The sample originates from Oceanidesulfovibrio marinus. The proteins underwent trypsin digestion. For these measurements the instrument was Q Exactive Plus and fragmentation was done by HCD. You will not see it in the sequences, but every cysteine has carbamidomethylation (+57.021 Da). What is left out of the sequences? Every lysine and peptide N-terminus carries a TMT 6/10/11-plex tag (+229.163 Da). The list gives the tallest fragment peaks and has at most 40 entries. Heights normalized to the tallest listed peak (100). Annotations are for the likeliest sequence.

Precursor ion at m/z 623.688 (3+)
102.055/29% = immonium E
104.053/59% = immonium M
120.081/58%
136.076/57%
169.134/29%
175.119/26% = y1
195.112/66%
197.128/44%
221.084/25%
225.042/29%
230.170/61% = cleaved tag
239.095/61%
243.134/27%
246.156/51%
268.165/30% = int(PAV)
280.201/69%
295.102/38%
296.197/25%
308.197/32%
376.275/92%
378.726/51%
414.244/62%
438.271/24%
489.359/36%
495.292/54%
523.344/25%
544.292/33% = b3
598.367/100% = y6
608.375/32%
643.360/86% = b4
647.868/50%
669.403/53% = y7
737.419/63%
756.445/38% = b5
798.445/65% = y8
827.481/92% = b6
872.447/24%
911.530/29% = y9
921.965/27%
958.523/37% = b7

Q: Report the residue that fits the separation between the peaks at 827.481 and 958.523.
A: The two peaks differ by 131.042; this matches methionine (M), residue mass 131.040.

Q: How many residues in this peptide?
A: Peptide length = 16 residues.

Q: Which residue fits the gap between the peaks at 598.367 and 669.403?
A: Between the peaks lies a gap of 71.036, matching alanine (A), for which the residue mass is 71.037.

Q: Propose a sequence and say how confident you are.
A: AENVLAMLEAPAVVGR
Conf.: confident
Next best: none in contention

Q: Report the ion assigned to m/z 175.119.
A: mz=175.119; ion=y1; description=the last residue (R), charge 1+

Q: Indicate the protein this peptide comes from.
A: DUF58 domain-containing protein (E8L03_00265, A0ABX6NA26), residues 46 to 61; it is shared, with other genes numbering 1.

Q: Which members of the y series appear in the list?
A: y1, y6, y7, y8 and y9.

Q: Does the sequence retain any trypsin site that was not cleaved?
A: Zero missed sites.